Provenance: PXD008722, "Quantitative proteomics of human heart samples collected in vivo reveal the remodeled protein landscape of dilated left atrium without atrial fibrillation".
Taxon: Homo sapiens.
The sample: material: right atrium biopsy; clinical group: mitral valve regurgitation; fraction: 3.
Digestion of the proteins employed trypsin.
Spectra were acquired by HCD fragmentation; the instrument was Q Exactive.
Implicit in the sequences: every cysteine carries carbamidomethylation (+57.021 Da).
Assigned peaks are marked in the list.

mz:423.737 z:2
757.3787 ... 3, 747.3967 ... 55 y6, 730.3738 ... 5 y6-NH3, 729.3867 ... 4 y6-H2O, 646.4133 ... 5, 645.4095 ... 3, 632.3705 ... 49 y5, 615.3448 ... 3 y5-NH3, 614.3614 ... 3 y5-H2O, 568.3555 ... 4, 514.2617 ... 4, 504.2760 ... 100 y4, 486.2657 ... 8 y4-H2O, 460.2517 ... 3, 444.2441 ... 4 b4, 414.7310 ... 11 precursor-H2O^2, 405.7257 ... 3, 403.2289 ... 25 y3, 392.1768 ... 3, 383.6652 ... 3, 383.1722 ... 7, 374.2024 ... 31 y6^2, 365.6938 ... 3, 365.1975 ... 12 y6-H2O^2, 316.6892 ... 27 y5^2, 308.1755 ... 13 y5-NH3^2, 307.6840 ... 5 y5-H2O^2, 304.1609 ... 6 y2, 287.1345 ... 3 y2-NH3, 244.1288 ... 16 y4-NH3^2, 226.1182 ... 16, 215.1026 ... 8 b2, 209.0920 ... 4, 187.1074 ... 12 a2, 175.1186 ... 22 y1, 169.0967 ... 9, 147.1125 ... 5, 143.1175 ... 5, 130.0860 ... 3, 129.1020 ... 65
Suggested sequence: VDKTVER
Reliability: very strong
Competing matches: none
Modifications: none | Matched intensity: 74% | Bond coverage: 6 of 6 | Source protein: Immunoglobulin heavy constant gamma 2 (IGHG2, P01859) | Location: 94-100 | Organism: Homo sapiens | Observed mass: 845.459 Da | Order taken from the database: none